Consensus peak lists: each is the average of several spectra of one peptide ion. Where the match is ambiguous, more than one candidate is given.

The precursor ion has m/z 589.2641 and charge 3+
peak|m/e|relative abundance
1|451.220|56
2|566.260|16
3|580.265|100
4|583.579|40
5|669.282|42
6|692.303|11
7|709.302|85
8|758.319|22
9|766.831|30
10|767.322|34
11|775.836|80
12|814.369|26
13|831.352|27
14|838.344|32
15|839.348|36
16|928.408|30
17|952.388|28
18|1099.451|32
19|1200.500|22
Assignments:
ion	m/z
y3	451.220
b5	566.260
y4	580.265
prec-NH3 3+	583.579
y10 2+	669.282
y5	709.302
y12-H2O 2+	766.831
y12-NH3 2+	767.322
y12 2+	775.836
b7	814.369
y13-NH3 2+	831.352
y6	838.344
b8	928.408
y7	952.388
y8	1099.451
y9	1200.500
Likeliest peptide: SQNVHTFNEEEFER
Reliability: 0.99
Modified residues: none; Chemical formula: C75H108N22O28; Calculated mass: 1764.7703 Da; Cleavages seen: 9 of 13; Stretches of unproven order: S1-Q2, N3-V4, F12-R14

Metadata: Species of origin: Zea mays. The experiment used CID for fragmentation.